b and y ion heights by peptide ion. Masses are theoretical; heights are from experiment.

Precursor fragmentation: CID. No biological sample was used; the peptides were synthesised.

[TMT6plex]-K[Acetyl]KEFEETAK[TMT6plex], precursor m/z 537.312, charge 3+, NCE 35
224.1601/1 (y2++) | 264.6890/5 (b2++) | 274.6839/3 (y3++) | 329.2103/24 (b3++)
339.2052/3 (y4++) | 376.2757/100 (y1) | 402.7445/47 (b4++) | 447.3128/82 (y2)
467.2658/92 (b5++) | 477.2607/6 (y6++) | 528.3707/27 (b2) | 531.7871/16 (b6++)
548.3605/64 (y3) | 582.3109/78 (b7++) | 605.8295/1 (y8++) | 617.8295/75 (b8++)
657.4133/18 (b3) | 677.4031/43 (y4) | 804.4817/11 (b4) | 806.4457/17 (y5)
933.5243/8 (b5) | 953.5141/2 (y6) | 1062.5669/1 (b6) | 1082.5568/1 (y7)

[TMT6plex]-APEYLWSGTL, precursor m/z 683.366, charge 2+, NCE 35
233.1496/10 (y2) | 290.1711/6 (y3) | 301.2073/6 (b1) | 377.2031/29 (y4)
398.2601/2 (b2) | 527.3027/16 (b3) | 563.2824/35 (y5) | 676.3665/6 (y6)
690.3660/8 (b4) | 803.4501/65 (b5) | 839.4298/10 (y7) | 989.5294/100 (b6)
1065.5251/10 (y9) | 1076.5614/18 (b7) | 1133.5829/14 (b8)

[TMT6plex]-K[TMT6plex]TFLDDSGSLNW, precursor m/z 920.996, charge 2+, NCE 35
319.1401/1 (y2) | 587.4281/4 (b1) | 589.8447/24 (b6++) | 633.3607/3 (b7++)
661.8715/4 (b8++) | 663.3097/2 (y6) | 688.4758/3 (b2) | 705.3875/14 (b9++)
761.9295/13 (b10++) | 778.3366/2 (y7) | 818.9510/100 (b11++) | 835.5442/3 (b3)
893.3635/5 (y8) | 948.6282/4 (b4) | 1063.6552/12 (b5) | 1178.6821/13 (b6)
1265.7142/2 (b7) | 1322.7356/2 (b8) | 1409.7677/2 (b9) | 1522.8517/3 (b10)

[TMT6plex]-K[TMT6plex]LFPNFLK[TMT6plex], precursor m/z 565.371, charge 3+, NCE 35
188.6415/1 (y1++) | 294.2177/15 (b1++) | 350.7597/39 (b2++) | 375.7392/2 (y4++)
376.2757/23 (y1) | 424.2656/100 (y5++) | 472.8203/5 (b4++) | 489.3598/26 (y2)
497.7998/3 (y6++) | 529.8418/47 (b5++) | 554.3419/2 (y7++) | 587.4281/5 (b1)
603.3760/26 (b6++) | 636.4282/19 (y3) | 659.9180/13 (b7++) | 700.5121/9 (b2)
750.4711/9 (y4) | 847.5806/68 (b3) | 994.5923/4 (y6) | 1058.6763/1 (b5)
1107.6764/2 (y7)

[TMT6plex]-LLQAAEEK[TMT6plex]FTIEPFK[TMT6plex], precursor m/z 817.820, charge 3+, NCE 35
343.2543/16 (b1) | 376.2757/16 (y1) | 456.3383/14 (b2) | 523.3442/5 (y2)
584.3969/18 (b3) | 620.3969/100 (y3) | 655.4340/12 (b4) | 671.4108/41 (b8++)
726.4711/9 (b5) | 734.4524/22 (y8++) | 744.9449/26 (b9++) | 749.4395/30 (y4)
795.4688/28 (b10++) | 798.9737/14 (y9++) | 852.0108/24 (b11++) | 855.5137/15 (b6)
862.5236/16 (y5) | 863.4950/17 (y10++) | 899.0135/11 (y11++) | 916.5321/69 (b12++)
934.5321/14 (y12++) | 963.5712/18 (y6) | 965.0585/10 (b13++) | 984.5563/15 (b7)
998.5614/24 (y13++) | 1038.5928/9 (b14++) | 1055.1034/22 (y14++) | 1110.6396/14 (y7)
1488.8827/1 (b9) | 1703.0144/2 (b11) | 1832.0570/4 (b12)

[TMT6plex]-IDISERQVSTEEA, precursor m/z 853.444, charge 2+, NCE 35
343.2543/9 (b1) | 458.2812/69 (b2) | 472.2741/7 (b6++) | 536.2198/13 (y5)
571.3653/14 (b3) | 585.8376/11 (b8++) | 624.8069/1 (y11++) | 629.3536/11 (b9++)
635.2883/2 (y6) | 658.3973/14 (b4) | 679.8775/14 (b10++) | 682.3204/2 (y12++)
744.3988/85 (b11++) | 763.3469/2 (y7) | 787.4399/32 (b5) | 808.9201/100 (b12++)
919.4479/18 (y8) | 943.5410/7 (b6) | 1048.4906/7 (y9) | 1071.5996/2 (b7)
1135.5226/16 (y10) | 1170.6680/9 (b8) | 1248.6067/57 (y11) | 1257.7001/2 (b9)
1358.7477/3 (b10) | 1363.6335/26 (y12) | 1487.7903/1 (b11)

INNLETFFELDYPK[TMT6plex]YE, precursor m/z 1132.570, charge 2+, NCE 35
342.1772/4 (b3) | 455.2613/4 (b4) | 584.3038/3 (b5) | 643.3293/9 (y8++)
668.3817/3 (y3) | 685.3515/6 (b6) | 716.8635/3 (y9++) | 765.4344/100 (y4)
790.3977/4 (y10++) | 832.4199/7 (b7) | 840.9216/2 (y11++) | 905.4429/4 (y12++)
928.4977/85 (y5) | 961.9849/11 (y13++) | 977.5116/23 (b14++) | 979.4883/11 (b8)
1019.0063/12 (y14++) | 1043.5247/67 (y6) | 1059.0433/48 (b15++) | 1076.0278/17 (y15++)
1108.5310/38 (b9) | 1156.6088/35 (y7) | 1221.6150/9 (b10) | 1285.6514/32 (y8)
1336.6420/23 (b11) | 1432.7197/39 (y9) | 1499.7053/24 (b12) | 1579.7882/13 (y10)
1680.8358/10 (y11) | 1809.8784/7 (y12) | 1922.9625/2 (y13)

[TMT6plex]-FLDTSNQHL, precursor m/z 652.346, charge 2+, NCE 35
269.1608/8 (y2) | 377.2386/2 (b1) | 407.6881/1 (y7++) | 490.3227/3 (b2)
511.2623/1 (y4) | 586.7985/100 (b8++) | 598.2944/2 (y5) | 605.3496/29 (b3)
699.3420/19 (y6) | 706.3973/4 (b4) | 793.4293/4 (b5) | 814.3690/2 (y7)
907.4723/8 (b6) | 927.4531/2 (y8) | 1035.5309/39 (b7)

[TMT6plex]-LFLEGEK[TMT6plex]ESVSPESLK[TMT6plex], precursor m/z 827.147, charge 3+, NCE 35
343.2543/20 (b1) | 376.2757/26 (y1) | 445.2632/3 (y6++) | 489.3598/10 (y2)
490.3227/20 (b2) | 576.3918/39 (y3) | 603.4067/17 (b3) | 638.3893/30 (b7++)
702.9106/71 (b8++) | 705.4344/10 (y4) | 732.4493/41 (b4) | 746.4266/80 (b9++)
781.4637/74 (y10++) | 789.4708/9 (b5) | 795.9608/78 (b10++) | 802.4872/100 (y5)
839.4768/87 (b11++) | 845.9850/3 (y11++) | 874.4957/64 (y12++) | 889.5192/75 (y6)
918.5134/28 (b6) | 939.0170/20 (y13++) | 952.5245/29 (b13++) | 988.5876/17 (y7)
995.5591/41 (y14++) | 1052.5825/13 (b15++) | 1069.0933/81 (y15++) | 1075.6196/29 (y8)
1204.6622/10 (y9) | 1404.8138/3 (b8) | 1561.9202/1 (y10) | 1590.9143/4 (b10)
1677.9464/7 (b11) | 1747.9843/3 (y12)